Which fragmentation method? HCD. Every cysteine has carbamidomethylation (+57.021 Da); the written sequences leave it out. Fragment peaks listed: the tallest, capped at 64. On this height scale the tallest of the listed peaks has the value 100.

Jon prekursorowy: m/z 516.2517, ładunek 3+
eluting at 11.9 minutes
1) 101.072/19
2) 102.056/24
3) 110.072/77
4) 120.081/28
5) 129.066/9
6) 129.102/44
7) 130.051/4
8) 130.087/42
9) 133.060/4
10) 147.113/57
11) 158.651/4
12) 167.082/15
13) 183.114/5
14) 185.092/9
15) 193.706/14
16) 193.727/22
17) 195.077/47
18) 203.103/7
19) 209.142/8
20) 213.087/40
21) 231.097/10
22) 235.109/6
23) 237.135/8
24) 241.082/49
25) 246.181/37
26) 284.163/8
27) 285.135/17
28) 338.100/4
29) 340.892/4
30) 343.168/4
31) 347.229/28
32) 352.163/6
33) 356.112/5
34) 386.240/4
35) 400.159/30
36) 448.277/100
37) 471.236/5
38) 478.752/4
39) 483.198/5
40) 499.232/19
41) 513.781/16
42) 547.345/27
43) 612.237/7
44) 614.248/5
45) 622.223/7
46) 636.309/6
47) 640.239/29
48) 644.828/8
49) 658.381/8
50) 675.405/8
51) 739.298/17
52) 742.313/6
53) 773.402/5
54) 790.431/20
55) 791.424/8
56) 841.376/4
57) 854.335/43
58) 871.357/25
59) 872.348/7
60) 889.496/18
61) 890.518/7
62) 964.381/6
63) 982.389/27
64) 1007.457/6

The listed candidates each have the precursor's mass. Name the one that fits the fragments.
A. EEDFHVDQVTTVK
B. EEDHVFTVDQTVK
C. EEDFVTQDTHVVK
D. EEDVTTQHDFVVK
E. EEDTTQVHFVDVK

Best fit: A
Matched ions (b and y): 11 for A, 5 for B, 5 for C, 3 for D and 3 for E.

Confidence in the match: 0.99
Ions assigned: imm Q 101.07; a1 102.06; imm H 110.07; imm F 120.08; y1-H2O 129.10; y1-NH3 130.09; y1 147.11; internal TT-H2O 185.09; internal TT 203.10; internal HV-CO 209.14; a2 231.10; internal HV 237.14; b2-H2O 241.08; y2 246.18; internal FH 285.14; y3 347.23; internal HVD 352.16; b3-H2O 356.11; internal DFH 400.16; y4 448.28; internal DFHV 499.23; y9(2+) 513.78; y5 547.35; b5-H2O 640.24; y11(2+) 644.83; y6-NH3 658.38; y6 675.41; b6-H2O 739.30; y7-NH3 773.40; y7 790.43; b7-H2O 854.34; b7 872.35; y8 889.50; b8-H2O 982.39